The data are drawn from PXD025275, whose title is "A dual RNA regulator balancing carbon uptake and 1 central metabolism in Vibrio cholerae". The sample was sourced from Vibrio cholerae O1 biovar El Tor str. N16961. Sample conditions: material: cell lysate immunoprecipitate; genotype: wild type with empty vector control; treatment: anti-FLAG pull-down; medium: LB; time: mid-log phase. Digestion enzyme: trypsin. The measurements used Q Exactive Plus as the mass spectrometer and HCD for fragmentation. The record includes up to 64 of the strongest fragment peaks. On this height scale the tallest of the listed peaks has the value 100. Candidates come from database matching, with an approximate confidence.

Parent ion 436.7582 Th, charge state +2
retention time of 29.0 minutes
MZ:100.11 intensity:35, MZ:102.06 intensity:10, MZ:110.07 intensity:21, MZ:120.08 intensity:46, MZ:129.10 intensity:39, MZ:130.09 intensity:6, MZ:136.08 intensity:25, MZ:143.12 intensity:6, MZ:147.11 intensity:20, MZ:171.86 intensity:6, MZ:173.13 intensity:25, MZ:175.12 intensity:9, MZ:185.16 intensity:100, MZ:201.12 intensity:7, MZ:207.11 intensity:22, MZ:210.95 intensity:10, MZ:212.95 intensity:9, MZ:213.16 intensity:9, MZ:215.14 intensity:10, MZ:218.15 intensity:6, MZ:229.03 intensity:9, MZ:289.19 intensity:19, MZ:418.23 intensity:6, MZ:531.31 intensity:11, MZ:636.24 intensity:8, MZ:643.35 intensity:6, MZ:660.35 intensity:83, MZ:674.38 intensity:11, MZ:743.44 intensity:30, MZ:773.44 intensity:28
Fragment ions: 147.11 [y1 +K] | 218.15 [y2 +A] | 289.19 [y3 +A] | 418.23 [y4 +E] | 531.31 [y5 +L] | 660.35 [y6 +E] | 773.44 [y7 +I] | 213.16 [b2 +VI] | 129.10 [y1-H2O] | 130.09 [y1-NH3] | 201.12 [y2-NH3] | 185.16 [a2] | 102.06 [imm(E)]
Candidate: VIELEAAK - very high
Chemical formula: C39H69N9O13 | Theoretical neutral mass: 871.5015 Da | Bonds covered: 7 of 7 | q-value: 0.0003 | Protein: Succinylglutamate desuccinylase/Aspartoacylase catalytic domain-containing protein (VC_2282, Q9KPT0) | Neutral mass: 871.502 Da